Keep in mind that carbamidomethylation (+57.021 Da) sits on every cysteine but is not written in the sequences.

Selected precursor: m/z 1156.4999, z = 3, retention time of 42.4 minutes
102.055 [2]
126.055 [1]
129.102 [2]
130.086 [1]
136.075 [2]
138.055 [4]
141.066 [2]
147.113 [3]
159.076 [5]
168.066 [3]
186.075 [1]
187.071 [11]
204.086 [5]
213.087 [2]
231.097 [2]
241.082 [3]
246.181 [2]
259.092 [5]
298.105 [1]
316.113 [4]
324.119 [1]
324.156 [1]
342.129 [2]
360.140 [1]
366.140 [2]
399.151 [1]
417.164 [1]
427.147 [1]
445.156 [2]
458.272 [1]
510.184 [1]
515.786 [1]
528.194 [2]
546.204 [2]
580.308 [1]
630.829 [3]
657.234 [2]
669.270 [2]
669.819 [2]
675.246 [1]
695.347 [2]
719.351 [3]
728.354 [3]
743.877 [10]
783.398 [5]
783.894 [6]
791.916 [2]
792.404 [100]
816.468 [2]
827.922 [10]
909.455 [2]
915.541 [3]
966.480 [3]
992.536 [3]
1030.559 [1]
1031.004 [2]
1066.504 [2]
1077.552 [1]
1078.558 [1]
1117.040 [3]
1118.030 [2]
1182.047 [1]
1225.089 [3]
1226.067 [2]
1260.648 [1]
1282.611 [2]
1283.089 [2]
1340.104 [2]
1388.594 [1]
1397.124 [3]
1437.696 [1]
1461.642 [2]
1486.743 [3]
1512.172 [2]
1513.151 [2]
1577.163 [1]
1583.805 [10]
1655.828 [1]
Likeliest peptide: GEEETENN[+0.9840]DSETAENYAPPETEDVSNRNVVK (fairly high) or GEEETEN[+0.9840]NDSETAENYAPPETEDVSNRNVVK (very low)
Same sequence; the site is what is uncertain.
PTMs: deamidation on N8
Calculated monoisotopic mass: 3466.4768 Da
Intensity explained: 82%
Backbone bonds with an ion: 23 of 30
From protein: Sperm acrosome membrane-associated protein 1 (SPACA1, Q9HBV2)
Location: 47-77
Organism: Homo sapiens
Precursor neutral mass: 3466.478 Da
Order not fixed by the main ion series: G1-E2, N8-D9, S10-E11, S25-V29
Fragment matches for the first candidate: imm. E 102.055, y(1)-H2O 129.102, y(1)-NH3 130.086, imm. Y 136.075, y(1) 147.113, a(2) 159.076, b(2) 187.071, internal ET-H2O 213.087, internal ET 231.097, internal EE-H2O 241.082, y(2) 246.181, internal EE 259.092, b(3)-H2O 298.105, b(3) 316.113, internal PPE 324.156, internal EET-H2O 342.129, internal EET 360.140, a(4) 417.164, b(4)-H2O 427.147, b(4) 445.156, y(8)(2+) 458.272, y(9)(2+) 515.786, b(5)-H2O 528.194, b(5) 546.204, y(10)(2+) 580.308, y(11)(2+) 630.829, b(6)-H2O 657.234, internal PPETED 669.270, b(6) 675.246, y(12)(2+) 695.347, y(13)(2+) 743.877, y(14)-H2O(2+) 783.398, y(14)-NH3(2+) 783.894, y(14)(2+) 792.404, y(7) 816.468, y(15)(2+) 827.922, y(16)(2+) 909.455, y(8) 915.541, y(17)(2+) 966.480, y(9) 1030.559, y(18)(2+) 1031.004, y(19)(2+) 1066.504, y(20)(2+) 1117.040, y(22)(2+) 1225.089, y(11) 1260.648, y(24)(2+) 1340.104, y(25)(2+) 1397.124, y(26)(2+) 1461.642, y(13) 1486.743, y(27)(2+) 1512.172, y(14) 1583.805

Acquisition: Material from Homo sapiens was analysed. Recorded for this sample: material: ejaculated spermatozoa. The data were collected using HCD fragmentation.